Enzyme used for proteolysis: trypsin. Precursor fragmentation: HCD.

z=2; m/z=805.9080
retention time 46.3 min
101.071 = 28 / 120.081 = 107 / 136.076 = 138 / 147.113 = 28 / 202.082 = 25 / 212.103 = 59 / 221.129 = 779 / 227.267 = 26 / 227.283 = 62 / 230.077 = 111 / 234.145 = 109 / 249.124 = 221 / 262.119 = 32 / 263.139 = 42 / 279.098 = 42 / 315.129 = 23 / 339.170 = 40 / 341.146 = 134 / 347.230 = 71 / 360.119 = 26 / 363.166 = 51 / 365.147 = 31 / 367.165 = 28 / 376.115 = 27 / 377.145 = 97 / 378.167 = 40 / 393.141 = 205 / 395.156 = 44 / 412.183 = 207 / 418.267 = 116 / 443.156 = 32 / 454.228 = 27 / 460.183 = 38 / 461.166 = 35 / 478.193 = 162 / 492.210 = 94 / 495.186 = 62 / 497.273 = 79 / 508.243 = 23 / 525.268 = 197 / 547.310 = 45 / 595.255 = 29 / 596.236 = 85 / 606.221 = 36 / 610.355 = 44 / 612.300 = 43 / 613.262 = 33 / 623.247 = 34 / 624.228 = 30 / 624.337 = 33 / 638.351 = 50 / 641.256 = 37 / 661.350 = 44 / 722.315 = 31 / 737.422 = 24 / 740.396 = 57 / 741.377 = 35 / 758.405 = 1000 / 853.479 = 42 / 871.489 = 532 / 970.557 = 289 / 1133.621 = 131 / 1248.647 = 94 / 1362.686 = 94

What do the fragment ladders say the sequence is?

Charge 2+ and m/z 805.9080 put the neutral mass of the precursor at 1609.801 Da.

y series, read from the C-terminus, beginning at water plus a proton (19.018):
y1 147.113: +128.095 = K
y2 234.145: +87.032 = S
y3 347.230: +113.085 = L/I
y4 418.267: +71.037 = A
y5 547.310: +129.043 = E
y6 661.350: +114.040 = N
y7 758.405: +97.055 = P
y8 871.489: +113.084 = L/I
y9 970.557: +99.068 = V
y10 1133.621: +163.064 = Y
y11 1248.647: +115.026 = D
y12 1362.686: +114.039 = N
Subtracting the last y ion from MH+: 248.12 = possibly F + T (order not shown)

The b ions, taken from the N-terminus, build up from a proton (1.007):
b2 249.124: +248.117 = possibly F + T (order not shown)
b3 363.166: +114.042 = N
b4 478.193: +115.027 = D
b5 641.256: +163.063 = Y

Partial sequence: <gap 248.117>NDYVLPNEALSK. Each L may be isoleucine.

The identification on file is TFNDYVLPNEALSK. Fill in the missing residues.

The gap of 248.117 is TF, calculated 248.116.
Peptide mass: 1609.799 Da (calculated).

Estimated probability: 99%
Annotated peaks:
* 147.11 = y1
* 234.15 = y2
* 347.23 = y3
* 418.27 = y4
* 547.31 = y5
* 661.35 = y6
* 758.41 = y7
* 871.49 = y8
* 970.56 = y9
* 1133.62 = y10
* 1248.65 = y11
* 1362.69 = y12
* 249.12 = b2
* 363.17 = b3
* 478.19 = b4
* 641.26 = b5
* 740.40 = y7-H2O
* 741.38 = y7-NH3
* 853.48 = y8-H2O
* 460.18 = b4-H2O
* 461.17 = b4-NH3
* 623.25 = b5-H2O
* 624.23 = b5-NH3
* 722.32 = b6-H2O
* 221.13 = a2
* 613.26 = a5
* 202.08 = int. ND-CO
* 212.10 = int. PN
* 230.08 = int. ND
* 262.12 = int. FN
* 263.14 = int. YV
* 279.10 = int. DY
* 315.13 = int. NEA
* 341.15 = int. PNE
* 377.15 = int. FND
* 378.17 = int. DYV
* 393.14 = int. NDY
* 412.18 = int. PNEA
* 454.23 = int. LPNE
* 492.21 = int. NDYV
* 525.27 = int. PNEAL
* 612.30 = int. PNEALS
* 120.08 = F immonium
* 136.08 = Y immonium